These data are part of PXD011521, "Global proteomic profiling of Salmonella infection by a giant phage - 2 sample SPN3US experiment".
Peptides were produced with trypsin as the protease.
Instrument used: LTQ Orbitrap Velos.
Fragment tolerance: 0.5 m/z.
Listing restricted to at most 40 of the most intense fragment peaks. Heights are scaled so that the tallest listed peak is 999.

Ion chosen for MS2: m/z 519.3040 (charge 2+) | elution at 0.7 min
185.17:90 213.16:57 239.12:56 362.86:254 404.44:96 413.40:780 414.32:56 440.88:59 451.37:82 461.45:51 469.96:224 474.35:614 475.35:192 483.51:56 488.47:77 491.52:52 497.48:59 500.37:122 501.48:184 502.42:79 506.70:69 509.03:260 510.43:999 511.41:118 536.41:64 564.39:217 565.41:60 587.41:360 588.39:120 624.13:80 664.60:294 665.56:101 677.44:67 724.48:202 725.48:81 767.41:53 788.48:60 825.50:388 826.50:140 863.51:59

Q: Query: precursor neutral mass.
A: The m/z less the proton mass (1.00728), all multiplied by 2, is 1036.593 Da.

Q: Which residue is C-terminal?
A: Arginine, written R.

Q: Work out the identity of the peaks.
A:
474.35 → y4
587.41 → y5
724.48 → y6
362.86 → y6^2
825.50 → y7
413.40 → y7^2
469.96 → y8^2
213.16 → b2
451.37 → b4
564.39 → b5
863.51 → b8
404.44 → y7-H2O^2
185.17 → a2
536.41 → a5
510.43 → p-H2O^2
475.35 → y4 isotope
565.41 → b5 isotope
588.39 → y5 isotope
725.48 → y6 isotope
826.50 → y7 isotope

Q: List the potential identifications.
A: {"VLTHLGLER": "99%"}